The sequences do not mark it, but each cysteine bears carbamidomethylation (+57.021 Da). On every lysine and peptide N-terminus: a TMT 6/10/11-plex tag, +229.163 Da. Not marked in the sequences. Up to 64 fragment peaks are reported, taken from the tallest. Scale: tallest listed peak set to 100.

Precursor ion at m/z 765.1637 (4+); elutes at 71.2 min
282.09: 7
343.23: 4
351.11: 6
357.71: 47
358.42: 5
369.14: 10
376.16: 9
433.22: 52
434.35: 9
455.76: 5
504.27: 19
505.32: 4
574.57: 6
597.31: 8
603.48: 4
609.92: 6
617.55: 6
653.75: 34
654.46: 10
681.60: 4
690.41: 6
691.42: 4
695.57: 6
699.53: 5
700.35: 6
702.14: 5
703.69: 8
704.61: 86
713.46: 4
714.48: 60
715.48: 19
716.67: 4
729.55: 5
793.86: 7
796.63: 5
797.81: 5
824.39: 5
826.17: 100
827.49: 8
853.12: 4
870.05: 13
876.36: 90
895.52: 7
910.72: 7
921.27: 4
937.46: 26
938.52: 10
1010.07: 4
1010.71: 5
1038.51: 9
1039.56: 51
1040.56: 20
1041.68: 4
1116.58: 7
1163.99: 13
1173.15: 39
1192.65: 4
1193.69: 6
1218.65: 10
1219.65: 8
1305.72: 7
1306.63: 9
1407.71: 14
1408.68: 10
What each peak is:
- b1, 343.23
- y5++, 357.71
- y1, 376.16
- y2, 433.22
- y2 iso1, 434.35
- y3, 504.27
- y3 iso1, 505.32
- b9++, 597.31
- b10++, 653.75
- b4, 690.41
- b11++, 704.61
- y5, 714.48
- y5 iso1, 715.48
- y13++, 826.17
- y6, 827.49
- y14++, 876.36
- y17++, 1010.07
- b7, 1039.56
- b7 iso1, 1040.56
- b19-H2O++ or b19-NH3++, 1163.99
- b9, 1193.69
- b10, 1306.63
- b11, 1407.71
- b11 iso1, 1408.68
Peptide call: LPYSGYEPGLTPPEQWDAIPLAGK (very high, 99%)
Mods: only the fixed ones; Calculated mass: 3056.6265 Da; Mass error: -0.3 ppm; Explained intensity: 69%; Precursor neutral mass: 3056.626 Da; Residues whose order the peaks leave open: P2-S4, G5-E7, P8-G9, P12-A18, P20-L21

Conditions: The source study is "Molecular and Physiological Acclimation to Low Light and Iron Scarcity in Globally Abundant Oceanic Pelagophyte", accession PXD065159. The sample under study is from Pelagomonas calceolata. Recorded for this sample: strain: CCMP1756; material: cells; medium: Aquil synthetic seawater; mixed conditions: iron replete, deplete and resupply at high and low light, day and night, plus pooled reference; fraction: 4. The proteins had been digested by trypsin. Setup: LTQ Orbitrap Velos, CID. Fragments were measured at unit resolution, so match them within 0.5 m/z.